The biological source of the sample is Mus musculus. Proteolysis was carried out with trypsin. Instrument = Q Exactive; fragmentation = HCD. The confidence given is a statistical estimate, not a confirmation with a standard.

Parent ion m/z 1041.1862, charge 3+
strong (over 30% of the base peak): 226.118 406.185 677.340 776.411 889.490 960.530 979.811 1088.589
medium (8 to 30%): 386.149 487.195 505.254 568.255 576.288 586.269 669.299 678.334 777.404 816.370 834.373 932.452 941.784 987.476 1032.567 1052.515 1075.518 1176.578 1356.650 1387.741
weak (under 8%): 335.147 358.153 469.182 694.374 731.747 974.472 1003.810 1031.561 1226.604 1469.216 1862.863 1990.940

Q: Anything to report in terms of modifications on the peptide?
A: Yes. Present: carbamidomethylation on C5, a diglycine remnant of ubiquitin on K18 and carbamidomethylation on C28.

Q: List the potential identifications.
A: LAPQC[+57.0215]TVTFLQSEDGSGK[+114.0429]GAALVTAVAC[+57.0215]R, probability 99%

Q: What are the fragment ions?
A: y11 1088.589; y6 677.340; int. PQ 226.118; y7 776.411; y9 960.530; y27+++ 979.811; y3 406.185; y8 889.490; y22++ 1176.578; int. PQC[+57.0215] 386.149; y5 576.288; y4 505.254; y20++ 1052.515; y25++ 1356.650; y19-NH3++ 987.476; int. PQC[+57.0215]T 487.195; y13 1387.741; y10 isotope 1032.567; y13++ 694.374; y10 1031.561; y27++ 1469.216; y19 1990.940; y2 335.147